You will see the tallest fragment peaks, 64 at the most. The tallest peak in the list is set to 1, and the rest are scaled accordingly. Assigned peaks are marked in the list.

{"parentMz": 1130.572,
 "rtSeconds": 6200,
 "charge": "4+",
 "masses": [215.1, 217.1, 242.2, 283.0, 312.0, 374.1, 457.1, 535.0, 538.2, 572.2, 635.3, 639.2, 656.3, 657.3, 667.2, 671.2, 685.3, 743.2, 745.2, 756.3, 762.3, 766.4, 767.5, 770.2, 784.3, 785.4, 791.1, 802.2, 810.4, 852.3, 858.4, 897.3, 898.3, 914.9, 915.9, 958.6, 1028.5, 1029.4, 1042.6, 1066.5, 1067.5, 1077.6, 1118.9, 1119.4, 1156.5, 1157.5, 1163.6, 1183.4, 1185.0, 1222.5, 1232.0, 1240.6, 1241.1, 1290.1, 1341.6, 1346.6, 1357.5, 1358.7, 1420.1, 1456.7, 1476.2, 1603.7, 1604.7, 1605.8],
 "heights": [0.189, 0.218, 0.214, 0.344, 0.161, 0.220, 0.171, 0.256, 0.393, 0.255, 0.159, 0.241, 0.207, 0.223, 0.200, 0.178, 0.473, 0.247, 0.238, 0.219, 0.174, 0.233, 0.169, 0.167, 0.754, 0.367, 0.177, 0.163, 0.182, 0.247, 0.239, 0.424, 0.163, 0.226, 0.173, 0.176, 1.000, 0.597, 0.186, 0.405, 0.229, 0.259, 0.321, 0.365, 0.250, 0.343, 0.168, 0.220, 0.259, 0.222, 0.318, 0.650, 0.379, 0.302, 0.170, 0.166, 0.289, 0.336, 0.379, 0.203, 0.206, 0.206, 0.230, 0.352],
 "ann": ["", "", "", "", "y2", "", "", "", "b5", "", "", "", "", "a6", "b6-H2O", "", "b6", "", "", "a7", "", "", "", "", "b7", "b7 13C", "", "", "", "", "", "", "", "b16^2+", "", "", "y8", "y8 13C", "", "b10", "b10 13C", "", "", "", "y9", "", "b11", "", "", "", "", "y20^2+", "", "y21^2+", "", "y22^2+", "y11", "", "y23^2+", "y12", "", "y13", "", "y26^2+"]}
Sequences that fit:
* LHTDAFVPGQPFELQFLVLEN[+0.9840]EYQVFVNSKPIC[+57.0215]QFAHR (possible, 55%)
* LHTDAFVPGQPFELQFLVLENEYQVFVNSKPIC[+57.0215]QFAHR isolated at M+1 (unlikely, 25%)
* LHTDAFVPGQPFELQFLVLENEYQ[+0.9840]VFVNSKPIC[+57.0215]QFAHR (unlikely, 5%)
* something unlisted (unlikely, 15%)
Observed mass: 4518.259 Da

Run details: Cleaved with trypsin. Peptides were fragmented with HCD. The fragment scans are low resolution (about ±0.5 m/z).